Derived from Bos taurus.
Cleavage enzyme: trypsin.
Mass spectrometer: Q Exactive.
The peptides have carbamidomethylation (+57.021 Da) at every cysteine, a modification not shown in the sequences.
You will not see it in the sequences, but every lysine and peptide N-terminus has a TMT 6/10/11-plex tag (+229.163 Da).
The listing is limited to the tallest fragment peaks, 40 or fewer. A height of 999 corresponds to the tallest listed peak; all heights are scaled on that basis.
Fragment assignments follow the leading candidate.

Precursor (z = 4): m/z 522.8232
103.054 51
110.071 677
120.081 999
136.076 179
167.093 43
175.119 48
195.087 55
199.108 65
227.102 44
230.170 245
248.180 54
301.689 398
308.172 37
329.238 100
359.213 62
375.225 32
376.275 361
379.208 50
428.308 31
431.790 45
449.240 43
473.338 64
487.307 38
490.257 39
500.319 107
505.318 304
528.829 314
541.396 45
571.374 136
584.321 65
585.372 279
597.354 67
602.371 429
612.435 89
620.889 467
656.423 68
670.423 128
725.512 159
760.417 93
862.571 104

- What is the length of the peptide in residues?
  15 amino acid residues.

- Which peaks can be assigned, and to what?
  376.275 -> y1, 505.318 -> y2, 602.371 -> y3, 301.689 -> y3^2, 375.225 -> y4^2, 329.238 -> b1, 428.308 -> b2, 541.396 -> b3, 725.512 -> b5, 862.571 -> b6, 431.790 -> b6^2, 500.319 -> b7^2, 528.829 -> b8^2, 585.372 -> b9^2, 620.889 -> b10^2, 670.423 -> b11^2, 487.307 -> y2-H2O, 167.093 -> int. HG-CO, 195.087 -> int. HG, 199.108 -> int. PE-CO, 227.102 -> int. PE, 308.172 -> int. HGL, 379.208 -> int. HGLA, 110.071 -> Imm-H, 120.081 -> Imm-F, 230.170 -> whole tag

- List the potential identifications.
  - VVIALHHGLAVFPEK | confident

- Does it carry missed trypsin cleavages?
  Missed cleavages: none.

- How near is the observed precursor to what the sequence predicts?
  The calculated m/z is 522.8238, so the error is -1.2 ppm.

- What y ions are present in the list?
  y1, y2, y3 and y4.

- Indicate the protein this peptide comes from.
  Complement component 4A (C4A, A0AAA9S3H4), residues 1144 to 1158.